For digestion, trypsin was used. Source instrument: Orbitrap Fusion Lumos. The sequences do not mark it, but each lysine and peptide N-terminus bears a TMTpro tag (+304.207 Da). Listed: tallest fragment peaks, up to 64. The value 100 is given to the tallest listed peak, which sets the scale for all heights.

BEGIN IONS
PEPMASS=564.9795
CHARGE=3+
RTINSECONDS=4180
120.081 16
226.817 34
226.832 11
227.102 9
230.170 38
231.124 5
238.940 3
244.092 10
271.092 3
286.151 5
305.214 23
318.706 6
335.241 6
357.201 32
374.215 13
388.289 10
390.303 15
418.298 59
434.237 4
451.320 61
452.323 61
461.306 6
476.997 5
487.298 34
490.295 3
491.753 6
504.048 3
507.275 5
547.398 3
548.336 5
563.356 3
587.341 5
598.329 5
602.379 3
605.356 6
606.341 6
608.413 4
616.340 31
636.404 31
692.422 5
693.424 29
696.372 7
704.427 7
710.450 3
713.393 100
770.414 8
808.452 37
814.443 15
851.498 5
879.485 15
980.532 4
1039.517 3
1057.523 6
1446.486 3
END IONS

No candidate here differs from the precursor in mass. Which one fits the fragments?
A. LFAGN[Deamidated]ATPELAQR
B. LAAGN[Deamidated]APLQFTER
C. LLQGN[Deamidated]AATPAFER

Best fit: A

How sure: 0.99
Peak labels: Imm-F (120.081), internal PE (227.102), internal AGN[Deamidated] (244.092), y2-NH3 (286.151), whole tag (305.214), y6^2 (357.201), y3 (374.215), a1 (390.303), b1 (418.298), y8-H2O^2 (434.237), y4 (487.298), y9-H2O^2 (491.753), y5-H2O (598.329), a3 (608.413), y5 (616.340), b3 (636.404), b4 (693.424), y6-NH3 (696.372), y6 (713.393), b5 (808.452), y7 (814.443), a6 (851.498), b6 (879.485), b7 (980.532), y10-H2O (1039.517), y10 (1057.523)